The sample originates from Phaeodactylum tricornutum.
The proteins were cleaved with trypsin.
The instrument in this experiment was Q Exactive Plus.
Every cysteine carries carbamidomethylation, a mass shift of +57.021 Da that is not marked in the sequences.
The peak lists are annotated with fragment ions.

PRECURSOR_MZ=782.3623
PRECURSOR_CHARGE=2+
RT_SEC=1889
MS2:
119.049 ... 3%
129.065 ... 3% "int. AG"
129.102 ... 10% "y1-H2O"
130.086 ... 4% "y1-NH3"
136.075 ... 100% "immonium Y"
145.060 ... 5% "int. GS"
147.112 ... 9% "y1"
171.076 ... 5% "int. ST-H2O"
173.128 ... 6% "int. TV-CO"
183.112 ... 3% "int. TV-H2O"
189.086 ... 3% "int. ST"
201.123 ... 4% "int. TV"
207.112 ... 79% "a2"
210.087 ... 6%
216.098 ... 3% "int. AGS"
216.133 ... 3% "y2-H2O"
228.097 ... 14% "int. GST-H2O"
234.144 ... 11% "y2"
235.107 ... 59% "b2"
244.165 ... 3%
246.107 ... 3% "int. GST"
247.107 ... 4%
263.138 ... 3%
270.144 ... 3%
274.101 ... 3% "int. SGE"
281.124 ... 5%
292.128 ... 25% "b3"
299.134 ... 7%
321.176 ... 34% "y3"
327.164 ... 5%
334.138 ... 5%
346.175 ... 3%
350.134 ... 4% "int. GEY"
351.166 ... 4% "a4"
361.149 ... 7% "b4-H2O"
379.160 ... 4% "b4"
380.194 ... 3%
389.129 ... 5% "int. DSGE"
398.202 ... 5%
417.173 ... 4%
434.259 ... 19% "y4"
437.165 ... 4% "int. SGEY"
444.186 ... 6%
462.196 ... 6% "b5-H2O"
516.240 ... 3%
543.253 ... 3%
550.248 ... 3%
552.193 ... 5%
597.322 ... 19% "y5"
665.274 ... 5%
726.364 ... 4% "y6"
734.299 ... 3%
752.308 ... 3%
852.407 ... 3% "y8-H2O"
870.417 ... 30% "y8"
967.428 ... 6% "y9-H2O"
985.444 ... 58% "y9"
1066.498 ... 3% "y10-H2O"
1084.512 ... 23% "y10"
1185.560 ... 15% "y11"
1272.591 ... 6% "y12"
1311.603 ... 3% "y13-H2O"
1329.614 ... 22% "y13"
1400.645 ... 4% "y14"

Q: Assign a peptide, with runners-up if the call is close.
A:
1) YAGSTVDSGEYLSSK - 99%

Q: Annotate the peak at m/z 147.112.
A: m/z 147.112 is identified as y1, representing the last residue (K), charge 1+.